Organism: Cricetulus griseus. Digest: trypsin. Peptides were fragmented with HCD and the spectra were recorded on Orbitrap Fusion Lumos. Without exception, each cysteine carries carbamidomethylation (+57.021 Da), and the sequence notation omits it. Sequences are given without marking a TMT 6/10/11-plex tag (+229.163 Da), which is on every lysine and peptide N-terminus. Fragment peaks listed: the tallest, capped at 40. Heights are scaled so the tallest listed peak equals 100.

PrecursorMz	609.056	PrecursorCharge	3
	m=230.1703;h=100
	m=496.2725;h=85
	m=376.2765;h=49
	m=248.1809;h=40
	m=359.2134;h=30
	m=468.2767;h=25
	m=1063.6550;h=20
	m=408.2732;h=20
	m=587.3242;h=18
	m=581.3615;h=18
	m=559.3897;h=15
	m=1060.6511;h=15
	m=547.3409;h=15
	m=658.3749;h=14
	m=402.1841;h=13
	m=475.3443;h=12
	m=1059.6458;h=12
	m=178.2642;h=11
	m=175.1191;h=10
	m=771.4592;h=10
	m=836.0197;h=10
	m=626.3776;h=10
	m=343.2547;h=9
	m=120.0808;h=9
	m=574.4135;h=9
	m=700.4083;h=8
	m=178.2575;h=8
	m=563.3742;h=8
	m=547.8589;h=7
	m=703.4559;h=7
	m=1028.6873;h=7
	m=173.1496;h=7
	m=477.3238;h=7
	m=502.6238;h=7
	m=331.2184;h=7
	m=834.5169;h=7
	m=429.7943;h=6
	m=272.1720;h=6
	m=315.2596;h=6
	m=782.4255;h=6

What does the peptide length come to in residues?
Length: 10 residues.

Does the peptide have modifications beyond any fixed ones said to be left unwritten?
No, nothing to report.

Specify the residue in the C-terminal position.
K = lysine.

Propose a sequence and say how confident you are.
LKDIGHEVVK
Probability correct: 99%

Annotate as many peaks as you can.
y1 = 376.2765, y2 = 475.3443, y3 = 574.4135, y4 = 703.4559, b1 = 343.2547, b3 2+ = 408.2732, b7 2+ = 626.3776, a1 = 315.2596, whole tag = 230.1703

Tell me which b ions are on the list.
b1, b3 and b7.

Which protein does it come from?
Peroxisomal multifunctional enzyme type 2 (H671_2g5588, A0A061IM51), residues 674 to 683 (not unique: other genes encoding it, 3).

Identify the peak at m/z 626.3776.
The ion at m/z 626.3776 is b7 2+, corresponding to the first 7 residues (LKDIGHE), charge 2+.

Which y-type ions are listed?
y1, y2, y3 and y4.